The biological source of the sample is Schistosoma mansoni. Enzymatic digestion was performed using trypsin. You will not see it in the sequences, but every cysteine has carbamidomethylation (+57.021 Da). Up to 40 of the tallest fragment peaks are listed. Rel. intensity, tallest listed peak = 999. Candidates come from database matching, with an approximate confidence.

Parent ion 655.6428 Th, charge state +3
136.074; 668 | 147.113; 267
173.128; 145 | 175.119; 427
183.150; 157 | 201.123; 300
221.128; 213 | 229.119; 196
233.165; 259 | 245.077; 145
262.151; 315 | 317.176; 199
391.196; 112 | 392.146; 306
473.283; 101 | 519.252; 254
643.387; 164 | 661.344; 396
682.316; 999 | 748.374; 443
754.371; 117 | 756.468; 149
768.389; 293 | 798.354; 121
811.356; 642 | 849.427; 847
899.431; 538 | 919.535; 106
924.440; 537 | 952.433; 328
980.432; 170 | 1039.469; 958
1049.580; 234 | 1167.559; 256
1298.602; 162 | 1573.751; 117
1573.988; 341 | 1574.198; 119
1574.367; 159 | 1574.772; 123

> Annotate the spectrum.
175.119 [y1 +R]; 262.151 [y2 +S]; 519.252 [y4 +QE]; 682.316 [y5 +Y]; 811.356 [y6 +E]; 924.440 [y7 +L]; 1039.469 [y8 +D]; 1167.559 [y9 +K]; 1298.602 [y10 +M]; 391.196 [b3 +KFD]; 798.354 [b6 +EFM]; 201.123 [internal-DL-CO]; 229.119 [internal-DL]; 245.077 [internal-DE]; 392.146 [internal-FDE]; 136.074 [Y immonium]

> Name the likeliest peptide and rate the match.
KFDEFMKDLEYQESR
Estimated confidence: confident